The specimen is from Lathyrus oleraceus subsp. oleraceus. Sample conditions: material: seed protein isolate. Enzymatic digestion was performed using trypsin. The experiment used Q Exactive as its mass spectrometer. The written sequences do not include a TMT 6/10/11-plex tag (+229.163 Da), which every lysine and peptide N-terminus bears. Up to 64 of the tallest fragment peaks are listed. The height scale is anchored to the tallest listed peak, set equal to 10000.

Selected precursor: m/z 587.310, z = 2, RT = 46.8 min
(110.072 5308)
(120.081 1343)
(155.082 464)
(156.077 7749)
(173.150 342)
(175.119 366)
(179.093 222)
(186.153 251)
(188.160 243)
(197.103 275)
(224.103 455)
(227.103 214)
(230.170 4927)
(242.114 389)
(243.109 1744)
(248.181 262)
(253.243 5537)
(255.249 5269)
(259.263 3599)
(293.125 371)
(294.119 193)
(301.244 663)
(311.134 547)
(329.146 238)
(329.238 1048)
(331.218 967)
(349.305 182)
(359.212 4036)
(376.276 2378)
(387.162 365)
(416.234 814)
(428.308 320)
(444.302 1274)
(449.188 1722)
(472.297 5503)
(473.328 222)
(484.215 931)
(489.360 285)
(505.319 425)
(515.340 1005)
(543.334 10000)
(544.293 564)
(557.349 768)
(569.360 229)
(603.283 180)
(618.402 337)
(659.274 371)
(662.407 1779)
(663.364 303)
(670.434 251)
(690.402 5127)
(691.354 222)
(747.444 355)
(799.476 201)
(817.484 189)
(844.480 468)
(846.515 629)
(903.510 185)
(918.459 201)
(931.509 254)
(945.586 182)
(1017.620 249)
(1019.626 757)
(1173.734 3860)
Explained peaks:
mz,ion
156.077,y1
243.109,y2
387.162,y4
484.215,y5
359.212,b1
472.297,b2
543.334,b3
690.402,b4
844.480,b6
931.509,b7
331.218,a1
444.302,a2
515.340,a3
662.407,a4
903.510,a7
155.082,int. PG
224.103,int. PGS-18
242.114,int. PGS
329.146,int. PGSS
110.072,imm. H
120.081,imm. F
230.170,intact tag
Possible peptides:
1) ELAFPGSSH 99%
Molecular formula: C50[13C]4H81N12[15N]O16 | Calculated mass: 1172.6029 Da | Explained intensity: 60% | Backbone bonds with an ion: 8 of 8 | Specificity: one end was not made by the enzyme | Residues whose order the peaks leave open: none